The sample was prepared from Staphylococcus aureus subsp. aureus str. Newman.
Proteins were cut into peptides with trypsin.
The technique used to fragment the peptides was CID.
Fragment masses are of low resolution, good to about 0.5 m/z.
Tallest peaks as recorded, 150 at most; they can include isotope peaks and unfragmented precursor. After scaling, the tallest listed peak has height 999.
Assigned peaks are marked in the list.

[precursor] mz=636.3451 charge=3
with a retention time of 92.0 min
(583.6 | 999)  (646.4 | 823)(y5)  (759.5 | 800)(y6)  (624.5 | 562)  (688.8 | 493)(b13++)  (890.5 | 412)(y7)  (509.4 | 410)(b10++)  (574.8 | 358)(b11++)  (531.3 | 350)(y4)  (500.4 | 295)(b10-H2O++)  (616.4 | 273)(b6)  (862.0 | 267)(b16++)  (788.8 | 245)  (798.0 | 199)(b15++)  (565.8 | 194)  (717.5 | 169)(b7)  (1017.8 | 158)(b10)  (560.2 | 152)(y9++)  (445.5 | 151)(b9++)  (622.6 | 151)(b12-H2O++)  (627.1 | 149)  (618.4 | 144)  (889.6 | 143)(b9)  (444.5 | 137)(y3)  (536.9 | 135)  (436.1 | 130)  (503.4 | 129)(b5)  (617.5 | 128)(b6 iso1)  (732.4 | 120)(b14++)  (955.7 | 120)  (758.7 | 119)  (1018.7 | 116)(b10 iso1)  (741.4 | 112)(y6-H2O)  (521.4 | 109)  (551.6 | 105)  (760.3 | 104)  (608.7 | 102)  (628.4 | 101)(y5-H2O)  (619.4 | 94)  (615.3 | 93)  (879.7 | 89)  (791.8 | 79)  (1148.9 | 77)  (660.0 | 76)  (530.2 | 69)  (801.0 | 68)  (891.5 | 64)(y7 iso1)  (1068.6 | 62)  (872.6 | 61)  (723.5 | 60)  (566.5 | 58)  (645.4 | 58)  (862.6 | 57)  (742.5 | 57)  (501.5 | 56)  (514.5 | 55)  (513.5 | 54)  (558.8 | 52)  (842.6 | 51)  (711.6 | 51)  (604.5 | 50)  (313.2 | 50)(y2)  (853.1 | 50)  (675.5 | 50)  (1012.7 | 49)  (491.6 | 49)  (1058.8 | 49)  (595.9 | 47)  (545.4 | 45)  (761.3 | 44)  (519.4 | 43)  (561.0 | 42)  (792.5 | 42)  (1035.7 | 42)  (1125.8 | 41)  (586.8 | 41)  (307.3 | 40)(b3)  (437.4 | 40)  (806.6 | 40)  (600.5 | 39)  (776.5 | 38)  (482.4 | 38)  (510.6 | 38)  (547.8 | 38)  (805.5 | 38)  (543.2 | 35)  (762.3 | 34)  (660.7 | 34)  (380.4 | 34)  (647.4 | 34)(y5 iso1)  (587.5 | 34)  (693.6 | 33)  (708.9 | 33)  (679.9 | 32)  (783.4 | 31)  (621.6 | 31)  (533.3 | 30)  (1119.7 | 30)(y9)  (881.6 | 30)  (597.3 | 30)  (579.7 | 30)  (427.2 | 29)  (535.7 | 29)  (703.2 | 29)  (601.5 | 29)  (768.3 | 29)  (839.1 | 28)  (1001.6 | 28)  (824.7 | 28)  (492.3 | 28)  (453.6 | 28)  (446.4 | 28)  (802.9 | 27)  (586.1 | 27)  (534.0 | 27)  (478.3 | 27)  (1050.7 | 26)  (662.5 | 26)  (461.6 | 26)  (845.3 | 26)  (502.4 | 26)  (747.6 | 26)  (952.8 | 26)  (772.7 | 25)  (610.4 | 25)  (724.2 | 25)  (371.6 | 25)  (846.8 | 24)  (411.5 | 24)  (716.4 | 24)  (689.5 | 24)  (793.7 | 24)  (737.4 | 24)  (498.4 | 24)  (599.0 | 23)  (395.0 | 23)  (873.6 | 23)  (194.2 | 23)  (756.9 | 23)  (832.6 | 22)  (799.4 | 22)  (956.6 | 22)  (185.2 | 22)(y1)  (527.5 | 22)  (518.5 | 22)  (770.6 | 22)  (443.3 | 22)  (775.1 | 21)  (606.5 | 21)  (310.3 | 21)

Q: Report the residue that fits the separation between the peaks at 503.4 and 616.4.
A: Delta = 113.0; match: leucine or isoleucine (L/I) (residue mass 113.1).

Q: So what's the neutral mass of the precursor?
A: M = (m/z − 1.00728) × 3 = 1906.013 Da.

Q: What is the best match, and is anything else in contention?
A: LGK(+8.01)PVITATQMLDSMQR(+10.01)
Confidence: very high, 99%

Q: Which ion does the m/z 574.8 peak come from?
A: m/z 574.8: b11++, the first 11 residues (LGKPVITATQM), charge 2+.

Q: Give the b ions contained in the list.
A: b3, b5, b6, b7, b9, b10, b11, b13, b14, b15 and b16.

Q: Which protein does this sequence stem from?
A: Pyruvate kinase (pyk, Q99TG5), residues 269 to 285.

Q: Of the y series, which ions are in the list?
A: y1, y2, y3, y4, y5, y6, y7 and y9.